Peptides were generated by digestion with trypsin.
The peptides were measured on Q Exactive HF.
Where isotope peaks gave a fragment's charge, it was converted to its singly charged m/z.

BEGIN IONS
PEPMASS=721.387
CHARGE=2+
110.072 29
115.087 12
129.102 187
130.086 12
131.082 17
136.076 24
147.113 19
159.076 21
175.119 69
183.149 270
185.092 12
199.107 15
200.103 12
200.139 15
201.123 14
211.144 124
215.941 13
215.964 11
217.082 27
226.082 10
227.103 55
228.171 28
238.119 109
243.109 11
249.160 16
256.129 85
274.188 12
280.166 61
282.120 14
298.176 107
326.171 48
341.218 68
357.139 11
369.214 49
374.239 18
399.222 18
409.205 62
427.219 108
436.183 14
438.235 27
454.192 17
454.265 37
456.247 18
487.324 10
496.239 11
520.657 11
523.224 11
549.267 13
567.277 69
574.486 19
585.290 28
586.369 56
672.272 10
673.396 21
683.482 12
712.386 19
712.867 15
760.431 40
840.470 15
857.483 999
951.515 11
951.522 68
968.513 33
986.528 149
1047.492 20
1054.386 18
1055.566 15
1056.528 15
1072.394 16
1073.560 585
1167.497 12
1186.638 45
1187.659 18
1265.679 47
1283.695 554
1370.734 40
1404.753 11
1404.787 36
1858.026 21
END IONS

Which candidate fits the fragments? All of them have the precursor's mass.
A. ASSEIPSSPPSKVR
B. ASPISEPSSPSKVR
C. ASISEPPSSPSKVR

Option B: ASPISEPSSPSKVR. Looking at matched b and y ions, we get 8 for A, 16 for B and 10 for C.

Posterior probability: 99%
Annotated peaks:
y1	175.119
y2	274.188
y5	586.369
y6	673.396
y7	760.431
y8	857.483
y9	986.528
y10	1073.560
y11	1186.638
y12	1283.695
y13	1370.734
b2	159.076
b3	256.129
b4	369.214
b5	456.247
b6	585.290
y9-H2O	968.513
y10-NH3	1056.528
y12-H2O	1265.679
b3-H2O	238.119
b5-H2O	438.235
b6-H2O	567.277
a2	131.082
a4	341.218
prec-H2O 2+	712.386
prec-NH3 2+	712.867
PI-CO internal	183.149
SP internal	185.092
EP-CO internal	199.107
IS internal	201.123
PI internal	211.144
SE internal	217.082
EP internal	227.103
KV internal	228.171
SPI-H2O internal	280.166
SPI internal	298.176
PISE internal	427.219